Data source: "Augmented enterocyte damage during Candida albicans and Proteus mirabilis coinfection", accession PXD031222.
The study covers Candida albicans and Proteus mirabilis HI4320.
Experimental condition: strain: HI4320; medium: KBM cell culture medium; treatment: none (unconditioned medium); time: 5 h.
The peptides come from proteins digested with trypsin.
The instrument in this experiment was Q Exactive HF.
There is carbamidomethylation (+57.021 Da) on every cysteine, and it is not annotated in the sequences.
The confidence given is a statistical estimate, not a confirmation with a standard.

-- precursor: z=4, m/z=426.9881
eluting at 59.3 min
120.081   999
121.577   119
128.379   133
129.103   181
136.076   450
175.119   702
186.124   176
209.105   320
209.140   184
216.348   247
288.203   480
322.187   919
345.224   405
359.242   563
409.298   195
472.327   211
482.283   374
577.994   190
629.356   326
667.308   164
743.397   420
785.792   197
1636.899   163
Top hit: LAHVLSGANVNFHGLR [highly likely]
Chemical formula: C76H121N25O20
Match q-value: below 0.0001
Neutral mass: 1703.923 Da
Residues the ladder does not order: L1-H3, V4-V10
What each peak is:
120.081 → F immonium
175.119 → y1
209.105 → internal AH
288.203 → y2
322.187 → b3
345.224 → y3
482.283 → y4
629.356 → y5
743.397 → y6